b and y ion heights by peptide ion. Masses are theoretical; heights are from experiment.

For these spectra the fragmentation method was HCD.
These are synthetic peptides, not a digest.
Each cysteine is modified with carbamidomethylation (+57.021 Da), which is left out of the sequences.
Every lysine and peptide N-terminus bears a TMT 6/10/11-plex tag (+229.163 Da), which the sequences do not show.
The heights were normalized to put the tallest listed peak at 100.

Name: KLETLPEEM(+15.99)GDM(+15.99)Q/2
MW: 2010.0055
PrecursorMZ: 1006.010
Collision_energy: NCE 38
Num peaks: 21
147.076 19 y1
294.112 51 y2
409.139 8 y3
466.160 7 y4
570.873 16 b6(2+)
587.428 70 b1
613.196 5 y5
635.395 55 b7(2+)
699.916 57 b8(2+)
700.512 23 b2
742.238 1 y6
773.434 6 b9(2+)
801.944 3 b10(2+)
829.555 70 b3
859.458 21 b11(2+)
930.602 100 b4
968.334 6 y8
1043.687 99 b5
1140.739 2 b6
1269.782 17 b7
1398.824 13 b8

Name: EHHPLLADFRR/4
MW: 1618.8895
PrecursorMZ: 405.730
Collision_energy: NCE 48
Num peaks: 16
166.114 2 y2(2+)
175.119 64 y1
239.648 37 y3(2+)
297.161 7 y4(2+)
317.169 5 b3(2+)
331.220 51 y2
332.680 2 y5(2+)
359.213 100 b1
365.695 2 b4(2+)
389.222 4 y6(2+)
445.764 3 y7(2+)
478.288 4 y3
494.290 1 y8(2+)
496.272 44 b2
633.331 5 b3
664.353 1 y5

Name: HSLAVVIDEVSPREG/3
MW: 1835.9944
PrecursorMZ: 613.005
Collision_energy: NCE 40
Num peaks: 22
184.118 1 b1(2+)
227.634 7 b2(2+)
284.176 23 b3(2+)
319.695 54 b4(2+)
361.183 4 y3
367.229 16 b1
369.229 20 b5(2+)
418.763 4 b6(2+)
454.261 28 b2
458.236 20 y4
532.819 2 b8(2+)
545.268 36 y5
567.345 32 b3
638.382 100 b4
644.336 30 y6
737.451 59 b5
773.379 27 y7
836.519 17 b6
888.406 35 y8
1001.490 13 y9
1064.630 2 b8
1100.558 3 y10

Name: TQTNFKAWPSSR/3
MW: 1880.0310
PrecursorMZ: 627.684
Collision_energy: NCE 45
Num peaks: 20
175.119 100 y1
262.151 15 y2
331.218 44 b1
349.183 10 y3
446.236 78 y4
459.276 39 b2
530.809 4 y7(2+)
560.324 29 b3
589.850 58 b6(2+)
604.343 4 y8(2+)
625.369 24 b7(2+)
632.315 33 y5
674.367 52 b4
703.352 34 y6
821.435 35 b5
853.967 5 b11(2+)
1060.610 9 y7
1207.678 5 y8
1321.721 4 y9
1422.769 4 y10

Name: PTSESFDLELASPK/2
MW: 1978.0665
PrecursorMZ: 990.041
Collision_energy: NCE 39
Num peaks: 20
376.276 33 y1
428.271 14 b2
473.328 100 y2
515.303 11 b3
560.361 32 y3
631.398 17 y4
644.345 23 b4
731.377 14 b5
744.482 11 y5
873.524 5 y6
878.446 7 b6
986.608 9 y7
993.473 51 b7
1101.635 5 y8
1106.557 11 b8
1235.599 24 b9
1335.736 2 y10
1348.683 9 b10
1419.720 4 b11
1506.753 3 b12

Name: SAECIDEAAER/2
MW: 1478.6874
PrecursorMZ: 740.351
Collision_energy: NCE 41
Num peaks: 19
175.119 100 y1
304.162 9 y2
317.202 33 b1
375.199 9 y3
388.239 23 b2
446.236 51 y4
517.282 49 b3
575.278 98 y5
677.313 68 b4
690.305 13 y6
790.397 18 b5
803.389 7 y7
905.424 66 b6
963.420 17 y8
1034.466 26 b7
1092.463 6 y9
1105.503 11 b8
1163.500 11 y10
1176.540 4 b9

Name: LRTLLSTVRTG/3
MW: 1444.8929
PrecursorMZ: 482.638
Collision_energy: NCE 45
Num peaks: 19
177.087 26 y2
250.181 34 b2(2+)
300.705 13 b3(2+)
333.188 15 y3
343.254 52 b1
357.247 8 b4(2+)
413.789 16 b5(2+)
432.257 24 y4
457.305 30 b6(2+)
507.829 37 b7(2+)
533.304 28 y5
557.363 18 b8(2+)
620.336 100 y6
713.487 6 b4
733.420 41 y7
846.504 16 y8
913.603 5 b6
947.552 12 y9
1014.651 6 b7

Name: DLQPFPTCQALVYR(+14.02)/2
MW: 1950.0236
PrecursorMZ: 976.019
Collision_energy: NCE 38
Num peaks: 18
189.135 31 y1
345.197 100 b1
352.198 5 y2
451.266 4 y3
458.281 59 b2
564.350 4 y4
586.340 94 b3
635.388 5 y5
683.393 9 b4
763.446 5 y6
830.461 36 b5
923.477 5 y7
1024.524 4 y8
1121.577 26 y9
1268.646 3 y10
1365.698 48 y11
1493.757 5 y12
1606.841 10 y13

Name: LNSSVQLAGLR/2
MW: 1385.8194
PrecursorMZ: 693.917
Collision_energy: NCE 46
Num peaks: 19
175.119 100 y1
288.203 7 y2
343.254 34 b1
345.224 13 y3
416.262 17 y4
457.297 28 b2
529.346 11 y5
544.329 29 b3
631.361 89 b4
657.404 10 y6
730.430 54 b5
756.473 8 y7
843.505 9 y8
858.488 58 b6
930.537 12 y9
971.572 6 b7
1042.609 3 b8
1044.580 19 y10
1099.631 4 b9